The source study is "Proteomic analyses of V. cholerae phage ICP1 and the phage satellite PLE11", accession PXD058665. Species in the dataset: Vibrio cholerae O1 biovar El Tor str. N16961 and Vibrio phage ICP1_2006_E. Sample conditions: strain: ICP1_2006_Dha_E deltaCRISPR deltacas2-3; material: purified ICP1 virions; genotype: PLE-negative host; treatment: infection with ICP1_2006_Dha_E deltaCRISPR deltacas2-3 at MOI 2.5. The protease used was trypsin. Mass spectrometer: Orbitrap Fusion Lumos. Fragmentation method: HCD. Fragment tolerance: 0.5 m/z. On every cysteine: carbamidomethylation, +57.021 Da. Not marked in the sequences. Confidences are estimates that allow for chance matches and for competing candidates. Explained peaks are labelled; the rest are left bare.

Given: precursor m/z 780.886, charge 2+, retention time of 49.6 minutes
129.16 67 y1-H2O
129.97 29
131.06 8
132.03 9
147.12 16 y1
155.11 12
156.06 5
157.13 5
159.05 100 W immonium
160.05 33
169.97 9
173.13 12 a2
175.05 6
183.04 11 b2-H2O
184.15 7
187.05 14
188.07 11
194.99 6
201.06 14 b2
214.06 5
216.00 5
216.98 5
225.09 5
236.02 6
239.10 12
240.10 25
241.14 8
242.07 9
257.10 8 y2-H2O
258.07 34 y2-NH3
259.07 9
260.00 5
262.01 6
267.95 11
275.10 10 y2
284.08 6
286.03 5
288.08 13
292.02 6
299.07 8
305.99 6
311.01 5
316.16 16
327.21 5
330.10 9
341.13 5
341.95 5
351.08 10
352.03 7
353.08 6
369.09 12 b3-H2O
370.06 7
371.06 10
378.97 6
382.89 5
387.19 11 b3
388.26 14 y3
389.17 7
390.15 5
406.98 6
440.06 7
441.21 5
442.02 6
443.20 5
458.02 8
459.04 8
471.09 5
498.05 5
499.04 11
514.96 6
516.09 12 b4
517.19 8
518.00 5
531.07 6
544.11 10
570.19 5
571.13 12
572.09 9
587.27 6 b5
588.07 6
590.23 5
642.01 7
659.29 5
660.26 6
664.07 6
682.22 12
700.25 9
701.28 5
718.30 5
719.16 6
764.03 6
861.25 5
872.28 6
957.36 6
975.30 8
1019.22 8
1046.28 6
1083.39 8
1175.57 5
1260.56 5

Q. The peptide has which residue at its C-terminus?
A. That is lysine (K).

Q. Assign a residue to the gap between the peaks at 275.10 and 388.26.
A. A difference of 113.16 is observed; it matches leucine or isoleucine (L/I), residue mass 113.08.

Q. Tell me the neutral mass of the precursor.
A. 1559.757 Da; that is (m/z − 1.00728) times 2.

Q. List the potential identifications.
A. EAWEAEKEAELQK, probability 0.99

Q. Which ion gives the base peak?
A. What appears at m/z 159.05 is W immonium, namely the immonium ion of tryptophan.

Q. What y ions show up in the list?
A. y1, y2 and y3.

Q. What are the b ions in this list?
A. b2, b3, b4 and b5.

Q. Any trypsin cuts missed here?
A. 1 missed: after K7.